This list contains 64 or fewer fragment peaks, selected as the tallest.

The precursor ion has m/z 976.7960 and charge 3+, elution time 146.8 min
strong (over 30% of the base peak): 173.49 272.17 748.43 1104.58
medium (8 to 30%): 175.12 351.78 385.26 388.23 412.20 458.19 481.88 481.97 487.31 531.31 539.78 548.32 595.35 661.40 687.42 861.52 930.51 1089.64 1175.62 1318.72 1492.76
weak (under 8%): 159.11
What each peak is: {"175.12": "y1", "272.17": "y2", "385.26": "y3", "548.32": "y4", "661.40": "y5", "748.43": "y6", "861.52": "y7", "1089.64": "y9", "1318.72": "y11", "458.19": "int NDID"}
Interpretation: YTQGTGGDEVDDSVSVNDIDLSLYIPR
P(correct): 0.90
Mods: none
Elemental formula: C125H194N32O49
Bond coverage: 9 of 26
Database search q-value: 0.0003
Neutral mass: 2927.366 Da
Residues whose order the peaks leave open: Y1-V16, N17-D18, I19-D20
Probable co-eluting peptide: IDGPVISESTPIAETIMASSNESLVVNR/3 at m/z 977.17, with y3 388.23, b6 595.35, y6 687.42, y8 930.51

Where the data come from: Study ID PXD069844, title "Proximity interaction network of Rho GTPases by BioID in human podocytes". Derived from Homo sapiens. Conditions of this sample: material: immortalized podocytes, streptavidin pulldown; treatment: BioID bait Rac1; genotype: wild type. Proteolytic enzyme: trypsin. Instrument used: Orbitrap Fusion.